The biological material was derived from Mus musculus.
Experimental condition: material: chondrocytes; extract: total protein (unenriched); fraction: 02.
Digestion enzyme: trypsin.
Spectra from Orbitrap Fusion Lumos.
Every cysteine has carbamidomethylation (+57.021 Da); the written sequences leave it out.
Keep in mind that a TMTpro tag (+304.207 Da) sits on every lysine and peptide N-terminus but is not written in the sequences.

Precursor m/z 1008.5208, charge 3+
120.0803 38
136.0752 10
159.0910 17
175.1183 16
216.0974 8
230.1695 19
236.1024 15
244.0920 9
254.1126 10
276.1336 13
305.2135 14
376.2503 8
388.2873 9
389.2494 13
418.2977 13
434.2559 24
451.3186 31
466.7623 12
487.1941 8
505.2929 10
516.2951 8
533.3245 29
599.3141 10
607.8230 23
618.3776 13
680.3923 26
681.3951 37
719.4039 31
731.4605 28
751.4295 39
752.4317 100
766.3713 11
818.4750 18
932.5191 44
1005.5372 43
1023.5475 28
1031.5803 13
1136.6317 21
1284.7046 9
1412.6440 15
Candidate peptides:
1. IWDVNVNSVVSTFPMGSNVLDQQLG - 60%
Matched peaks: 418.2977 is b1 | 719.4039 is b3 | 818.4750 is b4 | 932.5191 is b5 | 1031.5803 is b6 | 487.1941 is int(PMGSN) | 120.0803 is imm. F | 159.0910 is imm. W | 305.2135 is whole tag